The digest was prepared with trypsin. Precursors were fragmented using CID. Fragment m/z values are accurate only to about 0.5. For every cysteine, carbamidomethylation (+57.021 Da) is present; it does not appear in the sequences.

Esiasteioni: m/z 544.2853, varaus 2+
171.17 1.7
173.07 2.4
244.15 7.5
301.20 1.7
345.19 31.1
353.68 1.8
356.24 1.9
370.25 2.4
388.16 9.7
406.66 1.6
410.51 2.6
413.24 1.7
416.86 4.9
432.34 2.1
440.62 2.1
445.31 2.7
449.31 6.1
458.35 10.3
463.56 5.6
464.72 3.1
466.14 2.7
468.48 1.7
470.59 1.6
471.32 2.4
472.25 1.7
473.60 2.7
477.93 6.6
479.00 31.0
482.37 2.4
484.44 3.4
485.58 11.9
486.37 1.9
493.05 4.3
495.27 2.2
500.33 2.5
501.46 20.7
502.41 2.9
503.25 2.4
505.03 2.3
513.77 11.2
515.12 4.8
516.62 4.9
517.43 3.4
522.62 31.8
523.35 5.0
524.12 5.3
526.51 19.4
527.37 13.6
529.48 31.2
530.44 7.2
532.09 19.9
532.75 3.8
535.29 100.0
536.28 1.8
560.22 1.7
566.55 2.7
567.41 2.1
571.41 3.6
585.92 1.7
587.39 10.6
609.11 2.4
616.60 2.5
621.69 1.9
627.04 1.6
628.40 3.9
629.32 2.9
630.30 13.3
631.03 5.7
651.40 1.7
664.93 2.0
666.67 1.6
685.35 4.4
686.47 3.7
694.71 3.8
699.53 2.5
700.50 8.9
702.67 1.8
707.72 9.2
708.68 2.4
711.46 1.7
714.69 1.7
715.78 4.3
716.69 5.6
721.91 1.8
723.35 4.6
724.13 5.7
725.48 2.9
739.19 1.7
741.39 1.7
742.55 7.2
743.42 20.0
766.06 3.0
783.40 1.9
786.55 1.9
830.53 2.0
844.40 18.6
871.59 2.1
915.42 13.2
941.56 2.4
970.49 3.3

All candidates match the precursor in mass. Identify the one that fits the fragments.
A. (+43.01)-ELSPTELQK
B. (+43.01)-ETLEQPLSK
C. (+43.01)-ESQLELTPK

Option C, (+43.01)-ESQLELTPK.

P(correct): 0.85
Peak assignments: p-H2O++ 535.29; y3 345.19; b6 743.42; b7 844.40; b5 630.30; y8 915.42; y5 587.39; y4 458.35; b3 388.16; y6 700.50; y2 244.15; b3-H2O 370.25; b1 173.07; b8 941.56